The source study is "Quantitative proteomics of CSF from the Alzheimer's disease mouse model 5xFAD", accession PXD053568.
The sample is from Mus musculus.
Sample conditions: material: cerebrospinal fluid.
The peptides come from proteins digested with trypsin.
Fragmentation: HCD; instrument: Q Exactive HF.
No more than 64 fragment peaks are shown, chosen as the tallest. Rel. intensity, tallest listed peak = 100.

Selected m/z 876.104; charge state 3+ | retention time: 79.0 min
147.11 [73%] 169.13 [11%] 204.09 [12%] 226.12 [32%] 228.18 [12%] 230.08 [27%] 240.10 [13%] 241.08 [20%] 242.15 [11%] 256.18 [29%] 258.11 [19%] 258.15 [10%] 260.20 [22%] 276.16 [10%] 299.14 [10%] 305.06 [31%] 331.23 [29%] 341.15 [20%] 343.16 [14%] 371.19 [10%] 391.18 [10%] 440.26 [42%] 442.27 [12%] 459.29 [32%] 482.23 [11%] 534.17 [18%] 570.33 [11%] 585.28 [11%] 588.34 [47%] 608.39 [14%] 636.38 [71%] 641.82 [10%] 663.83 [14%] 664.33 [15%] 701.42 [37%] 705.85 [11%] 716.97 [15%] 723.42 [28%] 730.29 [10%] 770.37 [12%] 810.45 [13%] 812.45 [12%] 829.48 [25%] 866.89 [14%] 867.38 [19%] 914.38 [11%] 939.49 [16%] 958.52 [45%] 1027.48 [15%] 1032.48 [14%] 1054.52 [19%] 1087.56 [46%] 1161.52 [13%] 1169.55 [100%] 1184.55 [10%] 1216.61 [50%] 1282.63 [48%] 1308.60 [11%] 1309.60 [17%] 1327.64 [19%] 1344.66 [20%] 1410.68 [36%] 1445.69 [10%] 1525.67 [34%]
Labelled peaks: 1169.55 = b11; 147.11 = y1; 636.38 = b6; 1216.61 = y10; 1282.63 = b12; 588.34 = y5; 1087.56 = y9; 958.52 = y8; 440.26 = b4; 701.42 = y6; 1410.68 = b13; 459.29 = y4; 256.18 = b2; 331.23 = y3; 723.42 = b7; 829.48 = y7; 260.20 = y2; 1344.66 = y11; 258.11 = internal-QE; 1327.64 = y11-NH3; 1054.52 = b10; 939.49 = b9; 664.33 = y11-H2O++ isotope; 663.83 = y11-H2O++; 608.39 = a6; 240.10 = internal-QE-H2O; 810.45 = b8; 770.37 = b14++; 228.18 = a2; 442.27 = y4-NH3; 812.45 = y7-NH3; 705.85 = b13++; 570.33 = y5-H2O; 242.15 = internal-LQ; 585.28 = b11++; 641.82 = b12++; 371.19 = internal-LQE
Best hit: RVPSPVSSEDDLQEEEQLEQAIK
How sure: very high, 99%
Mods: none | Theoretical neutral mass: 2625.2770 Da | Measured neutral mass: 2625.290 Da | Stretches of unproven order: R1-V2, P3-S4, P5-V6